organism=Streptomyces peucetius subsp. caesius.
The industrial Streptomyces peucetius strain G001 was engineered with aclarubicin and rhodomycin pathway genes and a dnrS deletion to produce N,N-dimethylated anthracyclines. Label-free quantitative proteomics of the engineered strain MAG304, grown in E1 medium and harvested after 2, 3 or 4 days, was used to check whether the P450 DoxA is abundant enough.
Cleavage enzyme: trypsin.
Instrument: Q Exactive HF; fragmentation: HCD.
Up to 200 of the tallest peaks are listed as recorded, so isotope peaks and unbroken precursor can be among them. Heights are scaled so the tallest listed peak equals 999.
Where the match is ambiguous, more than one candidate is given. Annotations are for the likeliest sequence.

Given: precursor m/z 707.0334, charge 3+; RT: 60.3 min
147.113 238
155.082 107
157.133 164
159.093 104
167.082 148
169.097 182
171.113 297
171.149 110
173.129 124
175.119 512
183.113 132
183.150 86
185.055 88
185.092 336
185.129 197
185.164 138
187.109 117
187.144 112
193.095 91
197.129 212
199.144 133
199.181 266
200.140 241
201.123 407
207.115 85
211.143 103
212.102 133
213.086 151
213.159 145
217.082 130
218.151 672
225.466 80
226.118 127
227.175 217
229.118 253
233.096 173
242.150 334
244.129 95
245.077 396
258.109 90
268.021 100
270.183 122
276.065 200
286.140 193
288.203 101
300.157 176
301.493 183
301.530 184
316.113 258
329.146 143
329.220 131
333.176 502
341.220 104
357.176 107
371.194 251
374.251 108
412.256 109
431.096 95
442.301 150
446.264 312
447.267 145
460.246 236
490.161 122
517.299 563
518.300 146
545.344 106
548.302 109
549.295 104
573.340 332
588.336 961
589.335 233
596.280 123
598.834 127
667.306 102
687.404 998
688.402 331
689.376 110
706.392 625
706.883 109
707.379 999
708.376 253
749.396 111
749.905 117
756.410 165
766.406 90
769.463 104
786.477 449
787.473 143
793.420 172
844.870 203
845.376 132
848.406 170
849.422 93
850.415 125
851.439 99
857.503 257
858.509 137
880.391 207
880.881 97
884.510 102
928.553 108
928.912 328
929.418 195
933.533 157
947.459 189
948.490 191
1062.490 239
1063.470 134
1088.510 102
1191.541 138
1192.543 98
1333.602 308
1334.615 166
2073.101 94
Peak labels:
- 147.113: y1 +K
- 218.151: y2 +A
- 333.176: y3 +D
- 446.264: y4 +I
- 517.299: y5 +A
- 588.336: y6 +A
- 687.404: y7 +V
- 786.477: y8 +V
- 857.503: y9 +A
- 928.553: y10 +A
- 329.220: b3 +KIS
- 442.301: b4 +L
- 573.340: b5 +M
- 848.406: b7 +C[+57.0215]D
- 947.459: b8 +V
- 1062.490: b9 +D
- 1191.541: b10 +E
- 596.280: b10(2+)
- 1333.602: b12 +AA
- 667.306: b12(2+)
- 200.140: y2-18
- 201.123: y2-17
- 242.150: int AAV
- 270.183: int AVV
- 300.157: int AID
- 316.113: int DEA
- 341.220: int AAVV
- 371.194: int EAAV
- 490.161: int C[+57.0215]DVD
- 447.267: y4 iso1
- 518.300: y5 iso1
- 589.335: y6 iso1
- 688.402: y7 iso1
- 858.509: y9 iso1
- 1192.543: b10 iso1
- 1334.615: b12 iso1
ID: KISLMC[+57.0215]DVDEAAVVAAIDAK
Reliability: 0.99
Could also be: none
Modifications: carbamidomethylation on C6; Molecular formula: C90H155N23O31S2; Calculated monoisotopic mass: 2118.0701 Da; Precursor mass error: +3.9 ppm; Explained intensity: 43%; Cleavages seen: 16 of 19; From protein: CTP synthase (pyrG, A0ABY6I309); Location: 224-243; Neutral mass: 2118.078 Da